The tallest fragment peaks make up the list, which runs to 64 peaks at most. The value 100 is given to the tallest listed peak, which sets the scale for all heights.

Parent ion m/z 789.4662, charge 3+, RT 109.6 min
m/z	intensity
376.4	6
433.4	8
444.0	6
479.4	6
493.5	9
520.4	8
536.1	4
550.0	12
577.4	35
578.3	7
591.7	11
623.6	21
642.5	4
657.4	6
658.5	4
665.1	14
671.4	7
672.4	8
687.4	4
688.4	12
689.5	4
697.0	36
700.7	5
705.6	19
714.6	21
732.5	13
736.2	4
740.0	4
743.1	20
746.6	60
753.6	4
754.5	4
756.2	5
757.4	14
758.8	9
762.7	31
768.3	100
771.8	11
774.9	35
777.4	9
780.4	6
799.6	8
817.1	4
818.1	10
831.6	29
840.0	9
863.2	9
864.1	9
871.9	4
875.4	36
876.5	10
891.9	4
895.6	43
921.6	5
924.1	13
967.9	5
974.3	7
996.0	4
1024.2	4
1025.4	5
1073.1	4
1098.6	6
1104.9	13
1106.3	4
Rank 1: [TMT6plex]-GK[TMT6plex]QNVIM[Oxidation]FVGLQGSGK[TMT6plex] - 99%
Modifications: a TMT 6/10/11-plex tag on the N-terminus, a TMT 6/10/11-plex tag on K2, oxidation on M7 and a TMT 6/10/11-plex tag on K16
Formula: C97[13C]12H183N24[15N]3O28S
Calculated mass: 2365.3760 Da
Mass error: +0.3 ppm
Bonds covered: 11 of 15
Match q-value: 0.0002
Protein match: Signal recognition particle subunit SRP54 (SRP54, P61011)
Location: 99-114
Measured neutral mass: 2365.377 Da
Interpreted peaks:
376.4,y1+
433.4,y2+
520.4,y3+
577.4,y4+
705.6,y5+
875.4,y7+
493.5,b5++
1098.6,b6+
550.0,b6++
623.6,b7++
697.0,b8++
746.6,b9++
774.9,b10++
831.6,b11++
895.6,b12++
924.1,b13++
996.0,b15++
687.4,y5-H2O+
754.5,b3-H2O+
578.3,y4+ M+1
876.5,y7+ M+1

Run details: Derived from Homo sapiens. Sample conditions: run type: fraction series; material: hiPSC-derived pancreatic endocrine cells and adult pancreatic islets (mixed in TMT pool); extract: basic pH reversed-phase peptide fraction. Protein digestion was performed with trypsin. The peptide ions were fragmented by CID; the mass spectrometer was Orbitrap Fusion. MS2 resolution: low (0.5 m/z tolerance).